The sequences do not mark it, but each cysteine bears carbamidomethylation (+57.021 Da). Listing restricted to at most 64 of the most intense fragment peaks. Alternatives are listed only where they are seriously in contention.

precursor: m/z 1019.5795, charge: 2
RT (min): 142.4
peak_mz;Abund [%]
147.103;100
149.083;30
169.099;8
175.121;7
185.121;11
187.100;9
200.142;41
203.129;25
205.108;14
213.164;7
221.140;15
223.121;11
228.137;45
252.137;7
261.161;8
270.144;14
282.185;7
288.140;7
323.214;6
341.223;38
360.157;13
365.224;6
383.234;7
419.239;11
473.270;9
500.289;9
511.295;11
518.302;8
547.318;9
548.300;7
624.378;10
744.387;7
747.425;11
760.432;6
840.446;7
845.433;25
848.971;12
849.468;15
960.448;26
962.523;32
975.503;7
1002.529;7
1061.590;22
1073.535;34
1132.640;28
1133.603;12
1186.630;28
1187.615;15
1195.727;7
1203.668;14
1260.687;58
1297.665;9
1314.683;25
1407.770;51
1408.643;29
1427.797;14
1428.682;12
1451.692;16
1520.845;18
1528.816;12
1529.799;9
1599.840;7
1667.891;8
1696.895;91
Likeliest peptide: VLGTFLFGAAVSQSLTDLAK
Est. probability: 99%
Mods: none | Elemental formula: C94H152N22O28 | Error: +14.6 ppm | Matched intensity: 30% | Bonds covered: 11 of 19 | Protein: Phospholipid phosphatase 2 (PLPP2, O43688) | Species: Homo sapiens | Residues the ladder does not order: V1-L2, G3-T4, S12-Q13, S14-L15, T16-K20
Ions assigned: 547.318 -> y5, 747.425 -> y7 +SL, 962.523 -> y9 +SQ, 1061.590 -> y10 +V, 1132.640 -> y11 +A, 1203.668 -> y12 +A, 1260.687 -> y13 +G, 1407.770 -> y14 +F, 1520.845 -> y15 +L, 1667.891 -> y16 +F, 213.164 -> b2 +VL, 518.302 -> b5 +GTF, 200.142 -> y2-H2O, 1186.630 -> y12-NH3, 500.289 -> b5-H2O, 760.432 -> b7-H2O

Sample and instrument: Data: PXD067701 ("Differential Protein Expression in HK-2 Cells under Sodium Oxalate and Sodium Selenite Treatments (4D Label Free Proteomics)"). Source species: Homo sapiens. Recorded for this sample: strain: HK-2; material: cells; treatment: sodium oxalate. Peptides were produced with trypsin as the protease. Spectra from Q Exactive, fragmentation method HCD.